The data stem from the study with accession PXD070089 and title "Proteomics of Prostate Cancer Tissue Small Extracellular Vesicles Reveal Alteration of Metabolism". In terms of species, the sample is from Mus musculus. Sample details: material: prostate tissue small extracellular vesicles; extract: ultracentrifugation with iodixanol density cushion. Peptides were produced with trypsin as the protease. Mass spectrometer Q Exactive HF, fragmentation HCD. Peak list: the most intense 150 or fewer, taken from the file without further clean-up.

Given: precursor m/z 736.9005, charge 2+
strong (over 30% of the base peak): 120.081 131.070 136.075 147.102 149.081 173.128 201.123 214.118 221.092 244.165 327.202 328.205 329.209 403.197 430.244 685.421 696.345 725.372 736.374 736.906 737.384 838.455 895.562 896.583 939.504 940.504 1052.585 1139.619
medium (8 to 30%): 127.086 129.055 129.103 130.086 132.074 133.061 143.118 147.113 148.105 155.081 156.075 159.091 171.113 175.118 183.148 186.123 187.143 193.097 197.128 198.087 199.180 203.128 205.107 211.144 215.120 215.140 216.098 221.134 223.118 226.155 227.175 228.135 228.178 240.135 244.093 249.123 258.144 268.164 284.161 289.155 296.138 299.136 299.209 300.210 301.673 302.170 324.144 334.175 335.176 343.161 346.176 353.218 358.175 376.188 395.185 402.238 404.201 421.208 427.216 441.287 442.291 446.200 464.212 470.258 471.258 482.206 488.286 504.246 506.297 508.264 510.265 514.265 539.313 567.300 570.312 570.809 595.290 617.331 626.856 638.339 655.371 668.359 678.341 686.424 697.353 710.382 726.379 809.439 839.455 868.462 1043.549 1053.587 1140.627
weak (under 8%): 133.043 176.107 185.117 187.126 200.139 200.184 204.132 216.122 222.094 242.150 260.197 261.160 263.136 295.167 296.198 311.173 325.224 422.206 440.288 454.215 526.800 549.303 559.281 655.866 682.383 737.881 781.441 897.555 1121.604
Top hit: YGLSLTLSAHWPK (prob. 0.99)
PTMs: none; Molecular formula: C70H105N17O18; Theoretical neutral mass: 1471.7823 Da; Error: +2.8 ppm; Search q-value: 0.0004; Protein match: Mucin-2 (Fcgbpl1, E9PVG8); Organism: Mus musculus; Neutral mass: 1471.786 Da; Order not shown by the fragments: none
Marked peaks: 129.103 y1-H2O, 130.086 y1-NH3, 136.075 Imm-Y, 147.113 y1, 159.091 Imm-W, 193.097 a2, 221.092 b2, 222.094 b2 isotope, 226.155 y2-H2O, 240.135 int. GLS-H2O, 244.165 y2, 258.144 int. GLS, 284.161 int. SLT-H2O, 302.170 int. SLT, 334.175 b3, 335.176 b3 isotope, 403.197 b4-H2O, 404.201 b4-H2O isotope, 421.208 b4, 430.244 y3, 470.258 y8^2, 526.800 y9^2, 567.300 y4, 570.312 y10^2, 570.809 y10^2 isotope, 617.331 b6-H2O, 626.856 y11^2, 638.339 y5, 655.371 y12^2, 725.372 y6, 726.379 y6 isotope, 838.455 y7, 839.455 y7 isotope, 939.504 y8, 940.504 y8 isotope, 1043.549 b10, 1052.585 y9, 1053.587 y9 isotope, 1121.604 y10-H2O, 1139.619 y10, 1140.627 y10 isotope